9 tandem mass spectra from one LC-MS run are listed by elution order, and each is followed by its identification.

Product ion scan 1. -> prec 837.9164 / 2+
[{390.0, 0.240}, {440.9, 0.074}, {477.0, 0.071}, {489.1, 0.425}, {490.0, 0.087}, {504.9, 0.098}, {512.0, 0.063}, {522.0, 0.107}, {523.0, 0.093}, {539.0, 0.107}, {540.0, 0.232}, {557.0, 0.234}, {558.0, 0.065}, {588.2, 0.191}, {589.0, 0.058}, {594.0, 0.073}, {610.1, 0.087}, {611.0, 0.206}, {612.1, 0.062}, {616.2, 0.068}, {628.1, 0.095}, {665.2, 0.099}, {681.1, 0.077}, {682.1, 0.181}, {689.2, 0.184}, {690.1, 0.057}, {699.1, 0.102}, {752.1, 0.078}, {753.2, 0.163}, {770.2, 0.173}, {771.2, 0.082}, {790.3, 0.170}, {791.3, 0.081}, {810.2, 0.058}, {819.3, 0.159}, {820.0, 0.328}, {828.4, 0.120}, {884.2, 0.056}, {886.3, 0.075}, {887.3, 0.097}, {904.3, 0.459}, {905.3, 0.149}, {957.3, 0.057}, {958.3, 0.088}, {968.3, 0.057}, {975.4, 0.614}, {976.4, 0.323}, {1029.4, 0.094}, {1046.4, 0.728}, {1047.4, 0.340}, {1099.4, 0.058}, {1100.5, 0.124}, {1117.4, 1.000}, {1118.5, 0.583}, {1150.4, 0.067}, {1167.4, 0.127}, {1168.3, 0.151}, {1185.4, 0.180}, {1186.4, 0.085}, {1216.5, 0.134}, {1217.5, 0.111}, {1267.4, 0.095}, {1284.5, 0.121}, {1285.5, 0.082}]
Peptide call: DGNGNVAAANTTVVNTR as its M+1 isotope
Match confidence: 99%
Alternative assignments: none
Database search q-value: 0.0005
Fragment ions:
m/z 1117.4: y11
m/z 1046.4: y10
m/z 975.4: y9
m/z 1118.5: y11 13C
m/z 904.3: y8
m/z 489.1: y4
m/z 1047.4: y10 13C
m/z 976.4: y9 13C
m/z 390.0: y3
m/z 557.0: b6
m/z 540.0: b6-NH3
m/z 611.0: b7-NH3
m/z 588.2: y5
m/z 689.2: y6
m/z 682.1: b8-NH3
m/z 1185.4: b13
m/z 770.2: b9
m/z 790.3: y7
m/z 753.2: b9-NH3
m/z 1168.3: b13-NH3
m/z 905.3: y8 13C
m/z 1216.5: y12
m/z 1167.4: b13-H2O
m/z 1284.5: b14
m/z 828.4: p-H2O++
m/z 1217.5: y12 13C
m/z 539.0: b6-H2O
m/z 699.1: b8
m/z 887.3: y8-NH3
m/z 628.1: b7
m/z 1267.4: b14-NH3
m/z 1029.4: y10-NH3
m/z 958.3: y9-NH3
m/z 490.0: y4 13C
m/z 610.1: b7-H2O
m/z 1186.4: b13 13C
m/z 771.2: b9 13C
m/z 1285.5: b14 13C
m/z 791.3: y7 13C
m/z 752.1: b9-H2O
m/z 681.1: b8-H2O
m/z 886.3: y8-H2O
m/z 440.9: b5-NH3
m/z 558.0: b6 13C
m/z 612.1: b7-NH3 13C
m/z 1099.4: y11-H2O
m/z 589.0: y5 13C
m/z 690.1: y6 13C
m/z 968.3: b11-NH3
m/z 884.2: b10

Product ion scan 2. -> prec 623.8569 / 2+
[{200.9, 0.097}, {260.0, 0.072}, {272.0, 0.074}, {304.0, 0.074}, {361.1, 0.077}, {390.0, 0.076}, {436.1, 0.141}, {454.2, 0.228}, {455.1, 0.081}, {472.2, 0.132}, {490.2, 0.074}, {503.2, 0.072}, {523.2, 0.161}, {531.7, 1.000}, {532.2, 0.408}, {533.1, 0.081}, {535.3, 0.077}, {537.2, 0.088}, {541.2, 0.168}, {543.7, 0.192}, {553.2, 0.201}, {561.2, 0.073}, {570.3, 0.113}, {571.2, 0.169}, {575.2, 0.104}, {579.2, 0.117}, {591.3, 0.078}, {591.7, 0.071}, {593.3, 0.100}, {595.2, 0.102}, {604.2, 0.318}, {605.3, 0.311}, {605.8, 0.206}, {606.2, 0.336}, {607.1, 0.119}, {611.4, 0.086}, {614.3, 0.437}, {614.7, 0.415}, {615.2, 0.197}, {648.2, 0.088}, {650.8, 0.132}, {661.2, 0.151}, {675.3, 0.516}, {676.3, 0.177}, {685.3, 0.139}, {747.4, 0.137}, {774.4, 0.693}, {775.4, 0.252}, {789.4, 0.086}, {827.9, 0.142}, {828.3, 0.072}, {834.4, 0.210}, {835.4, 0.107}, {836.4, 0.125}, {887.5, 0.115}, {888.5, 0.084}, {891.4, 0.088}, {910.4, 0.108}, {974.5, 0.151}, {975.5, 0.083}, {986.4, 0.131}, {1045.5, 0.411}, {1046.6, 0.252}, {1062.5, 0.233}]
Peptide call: TVASLVANETLK as its M+1 isotope
Match confidence: 99%
Alternative assignments: none
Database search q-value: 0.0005
Fragment ions:
m/z 774.4: y7
m/z 675.3: y6
m/z 614.3: p-H2O++
m/z 1045.5: y10
m/z 604.2: y5
m/z 775.4: y7 13C
m/z 1046.6: y10 13C
m/z 454.2: b5-H2O
m/z 553.2: b6-H2O
m/z 676.3: y6 13C
m/z 571.2: b6
m/z 974.5: y9
m/z 472.2: b5
m/z 986.4: b10
m/z 887.5: y8
m/z 888.5: y8 13C
m/z 975.5: y9 13C
m/z 455.1: b5-H2O 13C
m/z 361.1: y3
m/z 490.2: y4
m/z 272.0: b3
m/z 260.0: y2

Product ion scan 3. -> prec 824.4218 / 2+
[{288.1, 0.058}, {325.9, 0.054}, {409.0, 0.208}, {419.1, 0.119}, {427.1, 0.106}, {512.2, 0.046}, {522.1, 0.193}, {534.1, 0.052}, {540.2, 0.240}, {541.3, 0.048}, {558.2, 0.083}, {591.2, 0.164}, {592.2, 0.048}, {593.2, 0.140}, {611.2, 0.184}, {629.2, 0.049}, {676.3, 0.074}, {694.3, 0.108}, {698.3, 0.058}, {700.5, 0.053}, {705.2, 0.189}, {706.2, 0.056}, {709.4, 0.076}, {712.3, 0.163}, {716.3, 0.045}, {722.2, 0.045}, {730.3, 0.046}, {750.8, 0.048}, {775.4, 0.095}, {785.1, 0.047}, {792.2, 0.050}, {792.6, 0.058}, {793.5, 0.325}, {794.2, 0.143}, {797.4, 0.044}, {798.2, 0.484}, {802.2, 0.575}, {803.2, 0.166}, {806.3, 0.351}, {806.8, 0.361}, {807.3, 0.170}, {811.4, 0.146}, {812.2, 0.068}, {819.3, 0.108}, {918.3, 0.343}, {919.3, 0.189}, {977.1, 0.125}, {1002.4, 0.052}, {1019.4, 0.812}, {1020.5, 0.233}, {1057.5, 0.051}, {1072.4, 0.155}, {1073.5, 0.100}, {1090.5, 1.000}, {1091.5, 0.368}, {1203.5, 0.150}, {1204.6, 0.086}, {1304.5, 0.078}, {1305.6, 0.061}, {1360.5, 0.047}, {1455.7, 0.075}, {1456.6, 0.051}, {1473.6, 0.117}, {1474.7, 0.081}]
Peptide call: ETLTIATVNNGDMIR
Match confidence: 99%
Alternative assignments: none
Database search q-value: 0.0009
Cleavage: one end was not made by the enzyme
Fragment ions:
m/z 1090.5: y10
m/z 1019.4: y9
m/z 1091.5: y10 13C
m/z 918.3: y8
m/z 540.2: b5-H2O
m/z 1020.5: y9 13C
m/z 705.2: y6
m/z 919.3: y8 13C
m/z 611.2: b6-H2O
m/z 591.2: y5
m/z 712.3: b7-H2O
m/z 1072.4: y10-H2O
m/z 1203.5: y11
m/z 811.4: b8-H2O
m/z 593.2: y11-H2O++
m/z 419.1: y3
m/z 1473.6: b14
m/z 819.3: y7
m/z 427.1: b4-H2O
m/z 1204.6: y11 13C
m/z 558.2: b5
m/z 1474.7: b14 13C
m/z 1304.5: y12
m/z 709.4: y13++
m/z 1455.7: b14-H2O
m/z 1305.6: y12 13C
m/z 288.1: y2
m/z 706.2: y6 13C
m/z 534.1: y4
m/z 1002.4: y9-NH3
m/z 1057.5: b10
m/z 629.2: b6
m/z 541.3: b5-H2O 13C
m/z 750.8: y14-H2O++
m/z 592.2: y5 13C
m/z 1360.5: b13
m/z 730.3: b7

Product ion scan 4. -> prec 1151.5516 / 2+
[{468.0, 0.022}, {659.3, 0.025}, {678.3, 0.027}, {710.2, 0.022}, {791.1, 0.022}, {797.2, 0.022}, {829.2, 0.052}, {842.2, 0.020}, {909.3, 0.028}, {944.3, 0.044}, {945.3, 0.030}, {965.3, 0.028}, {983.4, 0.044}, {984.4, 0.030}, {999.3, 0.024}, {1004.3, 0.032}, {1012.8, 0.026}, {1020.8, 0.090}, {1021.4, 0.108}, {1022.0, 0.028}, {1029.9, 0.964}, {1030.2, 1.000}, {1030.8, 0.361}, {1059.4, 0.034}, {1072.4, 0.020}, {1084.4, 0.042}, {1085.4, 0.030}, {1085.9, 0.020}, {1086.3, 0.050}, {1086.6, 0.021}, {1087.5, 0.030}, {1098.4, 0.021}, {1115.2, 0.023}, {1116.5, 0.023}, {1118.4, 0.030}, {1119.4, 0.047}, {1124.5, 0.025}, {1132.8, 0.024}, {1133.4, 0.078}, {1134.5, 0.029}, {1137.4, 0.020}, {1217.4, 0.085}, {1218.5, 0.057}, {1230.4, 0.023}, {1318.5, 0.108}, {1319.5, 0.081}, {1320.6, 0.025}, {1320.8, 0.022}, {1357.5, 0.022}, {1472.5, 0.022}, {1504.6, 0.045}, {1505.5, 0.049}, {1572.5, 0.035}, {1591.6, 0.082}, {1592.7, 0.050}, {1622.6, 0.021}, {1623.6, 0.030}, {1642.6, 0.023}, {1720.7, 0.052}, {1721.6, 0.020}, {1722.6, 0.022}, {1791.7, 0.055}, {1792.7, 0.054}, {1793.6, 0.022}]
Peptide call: LEPGLAESWTASDDGLTYTFK as its M+1 isotope
Match confidence: 99%
Alternative assignments: none
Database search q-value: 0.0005
Fragment ions:
m/z 1030.2: y19++
m/z 1318.5: y12
m/z 1020.8: y19-H2O++
m/z 1217.4: y11
m/z 1591.6: y14
m/z 1319.5: y12 13C
m/z 1218.5: y11 13C
m/z 1791.7: y16
m/z 1792.7: y16 13C
m/z 1720.7: y15
m/z 829.2: y7
m/z 1592.7: y14 13C
m/z 1505.5: y13 13C
m/z 1504.6: y13
m/z 983.4: b9
m/z 944.3: y8
m/z 1084.4: b10
m/z 1059.4: y9
m/z 945.3: y8 13C
m/z 1085.4: b10 13C
m/z 984.4: b9 13C
m/z 965.3: b9-H2O
m/z 659.3: y5
m/z 1642.6: b16
m/z 797.2: b8
m/z 1472.5: b14
m/z 710.2: b7
m/z 1357.5: b13
m/z 1721.6: y15 13C
m/z 1137.4: b11-H2O

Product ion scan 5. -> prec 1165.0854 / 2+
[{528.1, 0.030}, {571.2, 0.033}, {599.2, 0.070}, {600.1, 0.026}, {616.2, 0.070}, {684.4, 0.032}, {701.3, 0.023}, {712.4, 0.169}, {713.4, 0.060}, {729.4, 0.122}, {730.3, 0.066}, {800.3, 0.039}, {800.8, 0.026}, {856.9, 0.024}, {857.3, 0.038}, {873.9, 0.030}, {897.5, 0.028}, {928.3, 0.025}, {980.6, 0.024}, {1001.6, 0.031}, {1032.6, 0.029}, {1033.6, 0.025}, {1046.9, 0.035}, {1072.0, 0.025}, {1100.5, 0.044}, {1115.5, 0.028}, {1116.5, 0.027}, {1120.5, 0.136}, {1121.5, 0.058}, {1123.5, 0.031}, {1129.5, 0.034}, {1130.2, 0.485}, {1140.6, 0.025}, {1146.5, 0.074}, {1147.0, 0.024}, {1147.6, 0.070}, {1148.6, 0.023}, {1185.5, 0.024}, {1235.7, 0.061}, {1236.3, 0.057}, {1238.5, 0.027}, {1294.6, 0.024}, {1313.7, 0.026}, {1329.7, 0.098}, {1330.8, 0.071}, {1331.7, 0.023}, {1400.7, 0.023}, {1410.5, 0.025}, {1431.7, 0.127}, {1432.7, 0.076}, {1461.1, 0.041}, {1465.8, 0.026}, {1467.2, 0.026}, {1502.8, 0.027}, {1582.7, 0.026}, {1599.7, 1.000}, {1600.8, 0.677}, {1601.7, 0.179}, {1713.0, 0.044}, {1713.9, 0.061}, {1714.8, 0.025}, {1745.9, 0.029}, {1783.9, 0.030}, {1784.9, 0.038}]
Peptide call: ANVFIAIPAPVDPADADNQSFR as its M+1 isotope
Match confidence: 90%
Alternative assignments: none
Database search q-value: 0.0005
Fragment ions:
m/z 1599.7: y15
m/z 1600.8: y15 13C
m/z 712.4: b7-NH3
m/z 1120.5: y10
m/z 1431.7: y13
m/z 729.4: b7
m/z 1432.7: y13 13C
m/z 599.2: b6-NH3
m/z 616.2: b6
m/z 730.3: b7 13C
m/z 1235.7: y11
m/z 713.4: b7-NH3 13C
m/z 1121.5: y10 13C
m/z 1713.0: y16
m/z 1784.9: y17 13C
m/z 1783.9: y17
m/z 897.5: b9
m/z 1502.8: y14
m/z 600.1: b6-NH3 13C
m/z 1582.7: y15-NH3
m/z 1072.0: y20++
m/z 701.3: a7

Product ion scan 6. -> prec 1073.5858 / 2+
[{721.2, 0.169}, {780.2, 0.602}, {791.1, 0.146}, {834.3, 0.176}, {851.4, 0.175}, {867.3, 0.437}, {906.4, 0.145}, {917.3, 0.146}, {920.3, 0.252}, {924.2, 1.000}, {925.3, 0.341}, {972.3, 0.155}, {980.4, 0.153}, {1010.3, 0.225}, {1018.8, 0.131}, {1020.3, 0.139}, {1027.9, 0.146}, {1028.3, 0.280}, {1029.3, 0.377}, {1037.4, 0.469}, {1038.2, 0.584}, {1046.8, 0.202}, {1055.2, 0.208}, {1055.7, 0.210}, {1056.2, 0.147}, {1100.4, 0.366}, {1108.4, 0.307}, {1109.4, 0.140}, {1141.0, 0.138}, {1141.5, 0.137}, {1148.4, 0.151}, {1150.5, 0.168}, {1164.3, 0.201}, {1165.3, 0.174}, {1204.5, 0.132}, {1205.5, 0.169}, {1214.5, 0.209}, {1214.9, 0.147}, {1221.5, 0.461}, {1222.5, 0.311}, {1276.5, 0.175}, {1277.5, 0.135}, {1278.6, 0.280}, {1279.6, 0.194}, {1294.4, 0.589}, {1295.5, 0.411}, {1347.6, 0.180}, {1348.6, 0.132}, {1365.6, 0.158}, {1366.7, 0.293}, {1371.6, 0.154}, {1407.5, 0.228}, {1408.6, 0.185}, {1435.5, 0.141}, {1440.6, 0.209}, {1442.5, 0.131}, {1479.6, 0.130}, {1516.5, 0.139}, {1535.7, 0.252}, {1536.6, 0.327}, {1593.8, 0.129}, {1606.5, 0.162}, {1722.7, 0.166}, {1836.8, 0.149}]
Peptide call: IVVLNAGAIEQIGSPMELYK as its M+1 isotope
Match confidence: 99%
Alternative assignments: none
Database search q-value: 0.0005
Fragment ions:
m/z 924.2: y8
m/z 780.2: y6
m/z 1294.4: y11
m/z 1037.4: y9
m/z 1221.5: b12
m/z 867.3: y7
m/z 1295.5: y11 13C
m/z 925.3: y8 13C
m/z 1222.5: b12 13C
m/z 1108.4: b11
m/z 1278.6: b13
m/z 1535.7: y14
m/z 1407.5: y12
m/z 1279.6: b13 13C
m/z 1408.6: y12 13C
m/z 1347.6: b14-H2O
m/z 834.3: b9-NH3
m/z 1276.5: y11-H2O
m/z 851.4: b9
m/z 721.2: b8-NH3
m/z 1722.7: b17
m/z 1606.5: y15
m/z 1365.6: b14
m/z 980.4: b10
m/z 1148.4: y10-NH3
m/z 917.3: y17++
m/z 1109.4: b11 13C
m/z 1020.3: y9-NH3
m/z 1204.5: b12-NH3
m/z 1593.8: b16

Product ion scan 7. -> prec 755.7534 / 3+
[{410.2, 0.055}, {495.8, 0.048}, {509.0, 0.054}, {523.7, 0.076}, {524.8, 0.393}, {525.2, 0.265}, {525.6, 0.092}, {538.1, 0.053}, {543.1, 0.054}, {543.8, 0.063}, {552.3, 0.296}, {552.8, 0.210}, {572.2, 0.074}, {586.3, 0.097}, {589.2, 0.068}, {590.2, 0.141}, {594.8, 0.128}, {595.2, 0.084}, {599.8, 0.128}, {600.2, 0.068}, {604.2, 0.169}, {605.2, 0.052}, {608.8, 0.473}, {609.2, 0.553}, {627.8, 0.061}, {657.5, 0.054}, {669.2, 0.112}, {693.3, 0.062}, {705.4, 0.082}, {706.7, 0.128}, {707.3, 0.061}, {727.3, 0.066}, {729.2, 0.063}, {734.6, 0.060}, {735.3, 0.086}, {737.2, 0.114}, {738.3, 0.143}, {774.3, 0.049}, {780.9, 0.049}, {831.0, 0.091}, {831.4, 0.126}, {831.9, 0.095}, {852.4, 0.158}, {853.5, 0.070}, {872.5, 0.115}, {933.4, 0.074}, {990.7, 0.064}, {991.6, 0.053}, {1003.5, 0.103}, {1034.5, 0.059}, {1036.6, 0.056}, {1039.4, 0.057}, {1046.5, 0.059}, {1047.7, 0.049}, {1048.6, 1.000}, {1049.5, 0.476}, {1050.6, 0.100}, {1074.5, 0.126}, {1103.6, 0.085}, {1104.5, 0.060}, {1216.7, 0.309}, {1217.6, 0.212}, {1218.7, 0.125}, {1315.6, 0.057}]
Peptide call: SPVHQAAELLGLPVFTPVNFK as its M+1 isotope
Match confidence: 90%
Alternative assignments: none
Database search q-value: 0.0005
Fragment ions:
m/z 1048.6: y9
m/z 609.2: b12++
m/z 1049.5: y9 13C
m/z 524.8: y9++
m/z 1216.7: b12
m/z 552.3: b11++
m/z 1217.6: b12 13C
m/z 604.2: y5
m/z 852.4: y7
m/z 831.4: b16++
m/z 586.3: y5-H2O
m/z 1103.6: b11
m/z 705.4: y6
m/z 523.7: b10++
m/z 933.4: b9
m/z 853.5: y7 13C
m/z 1104.5: b11 13C
m/z 1046.5: b10
m/z 605.2: y5 13C

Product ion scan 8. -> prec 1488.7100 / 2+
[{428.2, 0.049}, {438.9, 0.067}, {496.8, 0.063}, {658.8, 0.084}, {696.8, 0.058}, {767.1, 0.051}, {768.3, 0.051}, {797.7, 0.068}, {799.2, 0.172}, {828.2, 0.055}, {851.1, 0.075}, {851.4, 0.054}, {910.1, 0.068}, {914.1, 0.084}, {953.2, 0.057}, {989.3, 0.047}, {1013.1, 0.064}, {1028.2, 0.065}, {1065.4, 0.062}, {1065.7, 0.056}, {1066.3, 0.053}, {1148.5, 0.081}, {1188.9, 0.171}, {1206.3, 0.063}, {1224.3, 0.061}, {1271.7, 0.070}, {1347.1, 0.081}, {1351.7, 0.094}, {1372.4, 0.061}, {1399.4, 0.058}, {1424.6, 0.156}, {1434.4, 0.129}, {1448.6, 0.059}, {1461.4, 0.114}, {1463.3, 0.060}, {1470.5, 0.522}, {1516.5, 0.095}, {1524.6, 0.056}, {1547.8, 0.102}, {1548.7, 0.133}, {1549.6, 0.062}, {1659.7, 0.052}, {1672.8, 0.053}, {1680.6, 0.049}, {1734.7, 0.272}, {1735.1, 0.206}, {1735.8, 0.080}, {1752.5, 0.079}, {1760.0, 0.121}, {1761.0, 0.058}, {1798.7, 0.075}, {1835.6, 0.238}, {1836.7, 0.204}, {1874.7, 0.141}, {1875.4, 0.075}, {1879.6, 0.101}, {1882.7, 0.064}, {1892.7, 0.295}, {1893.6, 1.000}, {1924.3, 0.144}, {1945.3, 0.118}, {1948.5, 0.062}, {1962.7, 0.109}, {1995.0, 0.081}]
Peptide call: GETQAIVVATLGTGEDEQYVDSLTGMYK as its M+1 isotope
Match confidence: 90%
Alternative assignments: none
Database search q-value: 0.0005
Fragment ions:
m/z 1892.7: y17
m/z 1734.7: y15
m/z 1835.6: y16
m/z 1836.7: y16 13C
m/z 799.2: y7
m/z 1188.9: y22++
m/z 1874.7: y17-H2O
m/z 1548.7: y13
m/z 1962.7: b19
m/z 914.1: y8
m/z 1271.7: y24-H2O++
m/z 1065.4: b11-H2O
m/z 1549.6: y13 13C
m/z 1224.3: b13-NH3
m/z 953.2: b10-NH3
m/z 1524.6: b16-H2O
m/z 851.4: b9-H2O
m/z 1659.7: y14-H2O

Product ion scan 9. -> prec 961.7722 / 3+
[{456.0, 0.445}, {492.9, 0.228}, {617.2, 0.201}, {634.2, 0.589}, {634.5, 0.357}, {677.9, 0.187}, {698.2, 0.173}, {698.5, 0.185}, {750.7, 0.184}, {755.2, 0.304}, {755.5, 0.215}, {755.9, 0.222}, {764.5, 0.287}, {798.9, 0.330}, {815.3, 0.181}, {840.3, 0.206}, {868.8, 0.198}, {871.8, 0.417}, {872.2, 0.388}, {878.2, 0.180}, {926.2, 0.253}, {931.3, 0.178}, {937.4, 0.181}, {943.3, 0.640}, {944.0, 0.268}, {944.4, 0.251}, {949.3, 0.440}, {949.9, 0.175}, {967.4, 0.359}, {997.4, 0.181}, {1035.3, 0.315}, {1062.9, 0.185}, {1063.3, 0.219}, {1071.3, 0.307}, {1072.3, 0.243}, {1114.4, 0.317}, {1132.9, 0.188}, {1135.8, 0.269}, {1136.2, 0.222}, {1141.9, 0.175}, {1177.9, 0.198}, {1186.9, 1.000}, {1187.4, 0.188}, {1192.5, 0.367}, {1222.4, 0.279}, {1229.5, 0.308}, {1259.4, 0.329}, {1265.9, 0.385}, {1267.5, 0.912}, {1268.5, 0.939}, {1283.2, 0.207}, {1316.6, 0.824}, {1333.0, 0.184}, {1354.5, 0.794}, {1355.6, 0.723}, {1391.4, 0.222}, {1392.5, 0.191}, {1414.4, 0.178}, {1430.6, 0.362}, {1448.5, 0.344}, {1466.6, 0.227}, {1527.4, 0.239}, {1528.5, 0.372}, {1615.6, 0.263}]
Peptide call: SYTSATFDC(cam)HLMISPVDDYLEAFAK as its M+2 isotope
Match confidence: 99%
Alternative assignments: none
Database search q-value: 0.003
Fragment ions:
m/z 1186.9: y20++
m/z 1267.5: y11
m/z 1354.5: y12
m/z 1355.6: y12 13C
m/z 634.2: y11++
m/z 1265.9: y22++
m/z 798.9: b14-H2O++
m/z 1259.4: b22++
m/z 1071.3: y9
m/z 764.5: b13++
m/z 1222.4: y21++
m/z 1135.8: y19++
m/z 1072.3: y9 13C
m/z 1527.4: b13
m/z 1283.2: b11
m/z 617.2: y16+++
m/z 677.9: y12++
m/z 1062.9: y18++
m/z 1333.0: b23++
m/z 815.3: y21+++
m/z 1414.4: b12

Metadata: Source species: Rhizobium cf. leguminosarum. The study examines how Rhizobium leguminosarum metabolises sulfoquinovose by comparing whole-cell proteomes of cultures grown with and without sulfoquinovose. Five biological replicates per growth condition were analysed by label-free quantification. Whole-cell lysates in SDS buffer, acetone precipitation, urea/thiourea resuspension, TCEP reduction, chloroacetamide alkylation, overnight trypsin digestion, C18 StageTip cleanup; label-free DDA on LTQ Orbitrap Elite. Sample details: material: whole cell lysate; treatment: sulfoquinovose. Peptides were generated by digestion with trypsin. The mass spectrometer used was LTQ Orbitrap Elite, with CID as the fragmentation method. Fragment masses are of low resolution, good to about 0.5 m/z.